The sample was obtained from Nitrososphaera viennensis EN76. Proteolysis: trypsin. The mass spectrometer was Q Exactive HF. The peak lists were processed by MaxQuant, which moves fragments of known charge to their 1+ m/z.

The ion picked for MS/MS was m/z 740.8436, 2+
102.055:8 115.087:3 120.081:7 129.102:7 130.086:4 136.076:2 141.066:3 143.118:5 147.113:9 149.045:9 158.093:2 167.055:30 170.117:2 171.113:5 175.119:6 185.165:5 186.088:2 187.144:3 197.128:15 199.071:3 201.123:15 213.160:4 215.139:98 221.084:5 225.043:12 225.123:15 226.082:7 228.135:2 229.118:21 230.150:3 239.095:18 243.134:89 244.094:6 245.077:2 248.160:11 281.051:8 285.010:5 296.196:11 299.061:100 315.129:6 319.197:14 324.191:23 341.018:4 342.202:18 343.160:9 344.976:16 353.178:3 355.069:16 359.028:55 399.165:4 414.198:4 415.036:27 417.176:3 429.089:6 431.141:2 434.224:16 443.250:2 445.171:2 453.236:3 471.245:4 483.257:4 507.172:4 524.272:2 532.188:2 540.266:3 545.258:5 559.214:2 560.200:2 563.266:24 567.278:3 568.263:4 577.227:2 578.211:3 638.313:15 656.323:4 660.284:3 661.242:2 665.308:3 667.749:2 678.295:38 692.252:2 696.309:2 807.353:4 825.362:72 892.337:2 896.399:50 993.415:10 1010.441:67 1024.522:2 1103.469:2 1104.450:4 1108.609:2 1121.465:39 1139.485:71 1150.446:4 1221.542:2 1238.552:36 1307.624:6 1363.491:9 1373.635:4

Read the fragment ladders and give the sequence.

Precursor record: m/z 740.8436 | charge 2+ | neutral mass 1479.673 Da.

Stepping through the y ions from the C-terminus, beginning from water plus a proton (19.018):
y1 147.113: +128.095 = K
y2 248.160: +101.047 = T
y3 319.197: +71.037 = A
y4 434.224: +115.027 = D
y5 563.266: +129.042 = E
y6 678.295: +115.029 = D
y7 825.362: +147.067 = F
y8 896.399: +71.037 = A
y9 1010.441: +114.042 = N
y10 1139.485: +129.044 = E
y11 1238.552: +99.067 = V
From the end of the y ladder to the whole peptide (MH+): 242.13 = a gap that may be E + L/I, or K + N (this step gives no order)

b ladder as read from the N-terminus, with a proton (1.007) as the base:
b2 243.134: +242.127 = a gap that may be E + L/I, or K + N (this step gives no order)
b3 342.202: +99.068 = V
b4 471.245: +129.043 = E
b6 656.323: +185.078 = a gap that may be A + N, or G + Q (this step gives no order)

That gives [242.127]VENAFDEDATK; these steps do not settle the rest.

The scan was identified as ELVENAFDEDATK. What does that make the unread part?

EL weighs 242.127, for the gap of 242.127.
Whole peptide: calculated 1479.673 Da, measured 1479.673.

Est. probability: 0.99
Assigned peaks: a1 at 102.055; immonium F at 120.081; y1-H2O at 129.102; y1-NH3 at 130.086; y1 at 147.113; int. NA-CO at 158.093; int. LV-CO at 185.165; int. NA at 186.088; int. VE-CO at 201.123; int. LV at 213.160; a2 at 215.139; b2-H2O at 225.123; int. EN-H2O at 226.082; int. VE at 229.118; y2-H2O at 230.150; b2 at 243.134; int. EN at 244.094; int. DE at 245.077; y2 at 248.160; int. ENA at 315.129; y3 at 319.197; b3-H2O at 324.191; b3 at 342.202; int. VEN at 343.160; int. VENA at 414.198; int. DEDA at 431.141; y4 at 434.224; a4 at 443.250; b4-H2O at 453.236; b4 at 471.245; int. FDED at 507.172; y5-H2O at 545.258; y5 at 563.266; b5-H2O at 567.278; b5-NH3 at 568.263; b6-H2O at 638.313; b6 at 656.323; y6-H2O at 660.284; y6 at 678.295; y7-H2O at 807.353; y7 at 825.362; y8 at 896.399; y9-NH3 at 993.415; y9 at 1010.441; y10-H2O at 1121.465; y10 at 1139.485; y11 at 1238.552